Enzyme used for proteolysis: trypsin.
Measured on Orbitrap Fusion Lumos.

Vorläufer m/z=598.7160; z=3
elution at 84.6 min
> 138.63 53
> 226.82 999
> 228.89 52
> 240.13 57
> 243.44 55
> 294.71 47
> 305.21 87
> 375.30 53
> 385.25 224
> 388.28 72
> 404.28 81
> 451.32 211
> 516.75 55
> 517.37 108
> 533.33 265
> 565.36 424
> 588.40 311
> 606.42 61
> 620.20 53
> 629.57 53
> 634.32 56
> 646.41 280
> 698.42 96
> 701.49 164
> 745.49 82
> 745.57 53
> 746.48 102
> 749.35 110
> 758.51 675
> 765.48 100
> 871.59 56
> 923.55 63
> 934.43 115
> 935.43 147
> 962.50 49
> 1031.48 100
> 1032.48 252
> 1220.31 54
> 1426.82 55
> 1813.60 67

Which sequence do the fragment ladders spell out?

Neutral precursor mass: 1793.126 Da, from m/z 598.7160 at charge 3+.

y ions: C-terminus first, starting mass water plus a proton (19.018):
y1 451.32: +432.30 = K(+304.21)
y2 565.36: +114.04 = N
y4 765.48: +200.12 = possibly L/I + S, or T + V
y6 923.55: +158.07 = possibly A + S, or G + T
From: last y ion; to: whole peptide (MH+); difference: 870.58 = a gap of unknown composition

Start at 1.007 (a proton) and follow the b series from the N-terminus:
b1 404.28: +403.27 = V with the terminal +304.21
b2 517.37: +113.09 = L/I
b3 588.40: +71.03 = A
b4 701.49: +113.09 = L/I
b5 758.51: +57.02 = G
b6 871.59: +113.08 = L/I

That gives [TMTpro]-VLALGL<158.07><200.12>NK[TMTpro]; these steps do not settle the rest. L stands for leucine or isoleucine, which have the same mass.

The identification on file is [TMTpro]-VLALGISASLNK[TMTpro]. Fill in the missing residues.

SA accounts for the 158.07 gap (calc. 158.069).
SL accounts for the 200.12 gap (calc. 200.116).
The peptide's calculated mass is 1793.127 Da.

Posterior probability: 99%
Ion assignments:
305.21 → intact tag
404.28 → b1
451.32 → y1
517.37 → b2
565.36 → y2
588.40 → b3
701.49 → b4
758.51 → b5
765.48 → y4
871.59 → b6
923.55 → y6